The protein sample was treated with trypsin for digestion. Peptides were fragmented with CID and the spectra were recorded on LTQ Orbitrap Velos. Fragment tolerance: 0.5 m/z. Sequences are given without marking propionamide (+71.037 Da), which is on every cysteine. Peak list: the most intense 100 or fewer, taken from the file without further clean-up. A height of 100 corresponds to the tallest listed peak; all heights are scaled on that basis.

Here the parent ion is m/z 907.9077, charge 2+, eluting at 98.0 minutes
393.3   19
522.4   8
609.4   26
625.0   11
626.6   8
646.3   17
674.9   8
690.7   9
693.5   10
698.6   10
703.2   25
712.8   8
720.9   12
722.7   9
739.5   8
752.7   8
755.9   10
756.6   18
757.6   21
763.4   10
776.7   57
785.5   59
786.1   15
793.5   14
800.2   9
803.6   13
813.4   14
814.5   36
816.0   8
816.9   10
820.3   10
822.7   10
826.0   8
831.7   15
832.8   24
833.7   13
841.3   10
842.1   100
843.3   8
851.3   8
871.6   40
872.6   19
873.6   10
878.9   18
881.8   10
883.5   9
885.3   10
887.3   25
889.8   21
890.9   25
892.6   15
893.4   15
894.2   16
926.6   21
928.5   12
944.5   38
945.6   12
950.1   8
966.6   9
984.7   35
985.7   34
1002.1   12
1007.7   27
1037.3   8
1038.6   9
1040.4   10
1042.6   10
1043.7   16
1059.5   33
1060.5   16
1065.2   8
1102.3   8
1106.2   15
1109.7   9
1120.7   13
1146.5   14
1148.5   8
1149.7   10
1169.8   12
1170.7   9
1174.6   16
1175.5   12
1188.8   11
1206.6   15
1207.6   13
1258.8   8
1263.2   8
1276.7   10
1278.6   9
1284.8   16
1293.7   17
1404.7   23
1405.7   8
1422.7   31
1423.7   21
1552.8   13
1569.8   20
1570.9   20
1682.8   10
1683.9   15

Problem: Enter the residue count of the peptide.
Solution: Length: 16 residues.

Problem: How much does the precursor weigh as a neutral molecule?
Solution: 1813.801 Da, from (m/z − 1.00728) × 2.

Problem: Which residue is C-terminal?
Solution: N = asparagine.

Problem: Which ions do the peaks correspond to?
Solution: y3 +FLN (393.3), y4 +E (522.4), y5 +S (609.4), y6 +F (756.6), y7 +D (871.6), y8 +L (984.7), y10 +GQ (1169.8), y11 +D (1284.8), b6 (646.3), b7 +G (703.2), b9 +QL (944.5), b10 +D (1059.5), b11 +F (1206.6), b12 +S (1293.7), b13 +E (1422.7), b14 +F (1569.8), b15 +L (1682.8), y8-H2O (966.6), b8-H2O (813.4), b8-NH3 (814.5), b10-NH3 (1042.6), b13-H2O (1404.7), y7 isotope (872.6), b9 isotope (945.6), b10 isotope (1060.5), y10 isotope (1170.7), b11 isotope (1207.6), b13 isotope (1423.7), b14 isotope (1570.9)

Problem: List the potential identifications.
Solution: LDTNSDGQLDFSEFLN, 0.99

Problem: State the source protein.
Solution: Protein S100-A11 (S100A11, P31949), residues 67 to 82.

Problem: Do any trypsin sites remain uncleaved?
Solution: Missed cleavages: none.

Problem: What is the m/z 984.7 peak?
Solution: m/z 984.7 represents y8, namely the last 8 residues (LDFSEFLN), charge 1+.